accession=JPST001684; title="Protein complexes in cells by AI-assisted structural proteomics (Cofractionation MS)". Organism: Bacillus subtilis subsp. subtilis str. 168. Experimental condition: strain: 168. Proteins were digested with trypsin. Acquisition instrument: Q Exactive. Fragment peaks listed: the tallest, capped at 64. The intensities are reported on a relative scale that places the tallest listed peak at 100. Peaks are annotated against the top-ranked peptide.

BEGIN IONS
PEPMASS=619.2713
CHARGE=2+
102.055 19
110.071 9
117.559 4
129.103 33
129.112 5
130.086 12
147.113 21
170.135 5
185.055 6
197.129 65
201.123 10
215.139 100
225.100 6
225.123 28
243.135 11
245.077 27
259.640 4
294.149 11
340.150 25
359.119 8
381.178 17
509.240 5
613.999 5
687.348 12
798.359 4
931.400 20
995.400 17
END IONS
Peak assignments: 147.113 y1 +K | 294.149 y2 +M[Oxidation] | 381.178 y3 +S | 509.240 y4 +Q | 995.400 y8 | 243.135 b2 +EL | 129.103 y1-H2O | 130.086 y1-NH3 | 687.348 y6-CH4SO | 225.123 b2-H2O | 340.150 b3-H2O | 102.055 a1 | 215.139 a2 | 245.077 internal DE | 359.119 internal DEN
Leading candidate: ELDENQQSM[Oxidation]K (prob. 0.99)
Chemical formula: C48H80N14O22S | Calculated mass: 1236.5292 Da | Error: -1.0 ppm | Matched intensity: 71% | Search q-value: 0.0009 | Protein: SPbeta prophage-derived pesticidal crystal protein-like YokG (yokG, O32000) | Protein's organism: Bacillus subtilis | Residues whose order the peaks leave open: E1-L2, D3-Q6